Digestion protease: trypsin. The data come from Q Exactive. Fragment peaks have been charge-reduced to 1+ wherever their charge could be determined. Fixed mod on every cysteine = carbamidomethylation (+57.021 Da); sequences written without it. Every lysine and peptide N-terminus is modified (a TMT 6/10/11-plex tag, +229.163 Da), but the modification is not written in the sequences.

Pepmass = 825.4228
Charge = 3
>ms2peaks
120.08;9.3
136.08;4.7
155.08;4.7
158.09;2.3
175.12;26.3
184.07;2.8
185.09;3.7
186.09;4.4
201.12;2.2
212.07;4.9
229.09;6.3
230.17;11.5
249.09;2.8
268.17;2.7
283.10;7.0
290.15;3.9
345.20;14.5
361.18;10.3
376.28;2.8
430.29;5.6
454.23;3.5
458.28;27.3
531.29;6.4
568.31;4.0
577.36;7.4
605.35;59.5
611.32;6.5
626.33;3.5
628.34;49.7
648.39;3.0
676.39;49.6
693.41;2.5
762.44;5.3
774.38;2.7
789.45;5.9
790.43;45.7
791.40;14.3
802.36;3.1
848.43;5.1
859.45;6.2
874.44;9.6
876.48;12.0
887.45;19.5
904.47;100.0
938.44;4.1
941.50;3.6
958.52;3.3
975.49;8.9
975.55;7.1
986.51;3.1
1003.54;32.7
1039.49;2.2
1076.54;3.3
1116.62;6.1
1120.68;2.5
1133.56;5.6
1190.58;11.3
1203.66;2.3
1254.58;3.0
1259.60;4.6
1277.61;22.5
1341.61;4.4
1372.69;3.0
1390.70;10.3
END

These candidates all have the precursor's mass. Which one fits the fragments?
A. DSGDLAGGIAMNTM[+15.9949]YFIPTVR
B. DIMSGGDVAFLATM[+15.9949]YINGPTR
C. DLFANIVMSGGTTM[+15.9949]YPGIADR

Option C. b and y ions matched: 2 for A, 3 for B and 15 for C.

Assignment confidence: high
Peak annotations:
120.08 imm F
136.08 imm Y
155.08 PG internal
158.09 y1-NH3
175.12 y1
186.09 AN internal
230.17 cleaved tag
249.09 TM[+15.9949] internal
268.17 PGI internal
290.15 y2
345.20 b1
361.18 y3
430.29 a2
454.23 PGIAD internal
458.28 b2
531.29 y5
577.36 a3
605.35 b3
611.32 y6-NH3
628.34 y6
648.39 a4
676.39 b4
762.44 a5
774.38 y7-NH3
790.43 b5
791.40 y7
874.44 y8-CH4SO
938.44 y8
975.49 y9-CH4SO
1039.49 y9
1076.54 y10-CH4SO
1133.56 y11-CH4SO
1190.58 y12-CH4SO
1254.58 y12
1277.61 y13-CH4SO
1341.61 y13